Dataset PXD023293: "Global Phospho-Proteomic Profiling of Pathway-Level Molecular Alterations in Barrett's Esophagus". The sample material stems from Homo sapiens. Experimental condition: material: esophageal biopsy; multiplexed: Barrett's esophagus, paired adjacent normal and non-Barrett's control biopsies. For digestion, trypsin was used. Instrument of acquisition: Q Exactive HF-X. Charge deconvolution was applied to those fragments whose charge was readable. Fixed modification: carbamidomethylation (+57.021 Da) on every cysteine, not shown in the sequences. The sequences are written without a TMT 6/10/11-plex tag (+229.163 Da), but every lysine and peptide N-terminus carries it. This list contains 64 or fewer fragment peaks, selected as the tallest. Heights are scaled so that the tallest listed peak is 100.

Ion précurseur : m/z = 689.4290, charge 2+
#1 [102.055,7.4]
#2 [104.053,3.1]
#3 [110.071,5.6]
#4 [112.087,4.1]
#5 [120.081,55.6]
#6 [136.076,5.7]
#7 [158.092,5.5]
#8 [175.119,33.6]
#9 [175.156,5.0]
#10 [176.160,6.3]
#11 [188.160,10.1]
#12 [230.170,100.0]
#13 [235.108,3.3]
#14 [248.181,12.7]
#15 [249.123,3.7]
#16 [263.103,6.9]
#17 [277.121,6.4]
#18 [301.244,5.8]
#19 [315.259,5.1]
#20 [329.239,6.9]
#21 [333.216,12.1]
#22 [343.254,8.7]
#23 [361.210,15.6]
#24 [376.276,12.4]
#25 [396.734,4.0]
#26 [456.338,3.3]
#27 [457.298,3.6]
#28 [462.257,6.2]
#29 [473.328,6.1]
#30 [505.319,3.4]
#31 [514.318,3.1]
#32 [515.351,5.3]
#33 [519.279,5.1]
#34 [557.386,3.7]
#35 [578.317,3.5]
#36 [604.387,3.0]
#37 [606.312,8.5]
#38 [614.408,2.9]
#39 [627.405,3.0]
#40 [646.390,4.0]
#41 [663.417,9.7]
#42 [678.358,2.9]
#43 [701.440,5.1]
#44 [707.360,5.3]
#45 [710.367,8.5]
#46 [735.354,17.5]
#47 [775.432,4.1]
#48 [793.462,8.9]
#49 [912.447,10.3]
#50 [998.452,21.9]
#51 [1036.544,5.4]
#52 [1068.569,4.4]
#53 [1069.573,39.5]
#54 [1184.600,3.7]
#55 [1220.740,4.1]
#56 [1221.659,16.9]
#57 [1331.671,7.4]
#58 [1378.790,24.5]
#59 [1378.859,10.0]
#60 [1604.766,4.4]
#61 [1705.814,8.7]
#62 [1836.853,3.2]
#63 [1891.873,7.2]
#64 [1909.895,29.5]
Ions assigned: 102.055 immonium E | 120.081 immonium F | 230.170 intact tag | 301.244 a(1) | 329.239 b(1) | 376.276 y(1) | 457.298 b(2) | 505.319 y(2) | 514.318 b(3) | 604.387 y(3) | 627.405 b(4)
Sequences that fit:
1. VQGIFVEK (0.80)